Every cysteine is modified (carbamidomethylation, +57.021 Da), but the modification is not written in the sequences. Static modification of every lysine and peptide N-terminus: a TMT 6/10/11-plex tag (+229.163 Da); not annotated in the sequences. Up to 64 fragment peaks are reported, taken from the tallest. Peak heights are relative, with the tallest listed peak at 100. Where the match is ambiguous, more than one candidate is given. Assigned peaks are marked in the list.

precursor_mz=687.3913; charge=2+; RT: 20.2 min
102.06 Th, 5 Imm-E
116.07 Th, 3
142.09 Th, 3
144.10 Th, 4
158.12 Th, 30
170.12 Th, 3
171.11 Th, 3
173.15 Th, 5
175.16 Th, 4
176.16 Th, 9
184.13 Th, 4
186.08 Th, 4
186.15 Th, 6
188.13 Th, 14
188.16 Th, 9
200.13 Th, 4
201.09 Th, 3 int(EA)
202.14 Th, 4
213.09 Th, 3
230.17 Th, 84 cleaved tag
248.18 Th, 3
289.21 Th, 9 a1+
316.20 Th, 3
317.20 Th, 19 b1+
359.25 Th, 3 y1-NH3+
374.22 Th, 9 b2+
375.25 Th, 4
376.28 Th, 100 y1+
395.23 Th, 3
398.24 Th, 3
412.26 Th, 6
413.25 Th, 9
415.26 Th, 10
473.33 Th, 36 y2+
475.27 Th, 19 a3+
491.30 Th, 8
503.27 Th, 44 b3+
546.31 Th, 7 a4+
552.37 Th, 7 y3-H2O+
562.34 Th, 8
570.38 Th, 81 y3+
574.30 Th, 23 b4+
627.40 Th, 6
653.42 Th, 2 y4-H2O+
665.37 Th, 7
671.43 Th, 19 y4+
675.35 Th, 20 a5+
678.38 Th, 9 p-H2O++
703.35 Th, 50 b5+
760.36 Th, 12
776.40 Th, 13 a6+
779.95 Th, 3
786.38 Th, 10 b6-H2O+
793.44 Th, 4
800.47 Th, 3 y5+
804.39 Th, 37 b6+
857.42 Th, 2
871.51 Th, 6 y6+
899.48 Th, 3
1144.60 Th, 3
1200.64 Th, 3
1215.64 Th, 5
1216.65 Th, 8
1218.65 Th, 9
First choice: SGEAETPPK (very strong)
PTMs: only the fixed ones
Theoretical neutral mass: 1372.7604 Da
Mass error: +5.6 ppm
Intensity explained: 73%
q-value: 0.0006
From protein: BAG family molecular chaperone regulator 3 (Bag3, Q9JLV1)
Location: 415-423
Precursor neutral mass: 1372.768 Da
Residues whose order the peaks leave open: none

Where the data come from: Source species: Mus musculus. Recorded for this sample: strain: C57BL/6 background; material: tibialis anterior muscle; health: mixed: healthy and Duchenne muscular dystrophy models; time: 80 weeks of age; multiplexed genotypes: wild type, mdx, mdx52 (3 mice each); fraction: IEF fraction 49. Protease: trypsin. Run on Q Exactive, fragmented with HCD.